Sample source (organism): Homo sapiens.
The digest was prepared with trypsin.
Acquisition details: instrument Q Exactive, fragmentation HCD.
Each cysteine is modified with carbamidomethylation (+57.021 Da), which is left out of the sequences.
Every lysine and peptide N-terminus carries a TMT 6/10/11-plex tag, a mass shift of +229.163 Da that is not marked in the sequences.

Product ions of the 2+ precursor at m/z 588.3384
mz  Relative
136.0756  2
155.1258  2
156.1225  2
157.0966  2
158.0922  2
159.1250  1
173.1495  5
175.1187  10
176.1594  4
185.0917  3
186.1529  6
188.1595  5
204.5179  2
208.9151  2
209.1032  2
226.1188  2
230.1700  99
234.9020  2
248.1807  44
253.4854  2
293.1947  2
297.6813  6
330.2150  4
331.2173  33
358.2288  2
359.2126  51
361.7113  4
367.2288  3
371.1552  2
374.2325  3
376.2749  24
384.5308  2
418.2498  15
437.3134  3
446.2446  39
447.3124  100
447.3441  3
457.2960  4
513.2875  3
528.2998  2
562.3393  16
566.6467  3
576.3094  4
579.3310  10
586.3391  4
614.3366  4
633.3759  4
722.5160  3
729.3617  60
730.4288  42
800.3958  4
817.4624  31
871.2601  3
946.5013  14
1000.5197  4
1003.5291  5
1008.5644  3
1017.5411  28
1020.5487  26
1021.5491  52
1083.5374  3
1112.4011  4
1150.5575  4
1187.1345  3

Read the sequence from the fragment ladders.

The precursor is at m/z 588.3384, its charge is 2+, and its neutral mass is 1174.662 Da.

Series: y; read from: C-terminus; start: water plus a proton (19.018):
y1 376.2749: +357.2571 = K(+229.16)
y2 447.3124: +71.0375 = A
y3 562.3393: +115.0269 = D
y4 633.3759: +71.0366 = A
y5 730.4288: +97.0529 = P
y6 817.4624: +87.0336 = S
Difference between MH+ and the last y ion: 358.21 = E with the terminal +229.16

Beginning at a proton (1.007), read the b ions from the N-terminus:
b1 359.2126: +358.2053 = E with the terminal +229.16
b2 446.2446: +87.0320 = S
b4 614.3366: +168.0920 = maybe A + P; order not shown
b5 729.3617: +115.0251 = D
b6 800.3958: +71.0341 = A
Last b ion to whole peptide (MH+, less water): 357.26 = K(+229.16)

Assigned peptide ESPADAK, theoretical mass 1174.660 Da.

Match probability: 0.99
Identified fragments: int(SP-CO) = 157.0966; int(SP) = 185.0917; intact tag = 230.1700; a(1) = 331.2173; b(1) = 359.2126; int(SPAD) = 371.1552; y(1) = 376.2749; a(2) = 418.2498; b(2) = 446.2446; y(2) = 447.3124; y(3) = 562.3393; prec-H2O++ = 579.3310; a(4) = 586.3391; b(4) = 614.3366; y(4) = 633.3759; b(5) = 729.3617; y(5) = 730.4288; b(6) = 800.3958; y(6) = 817.4624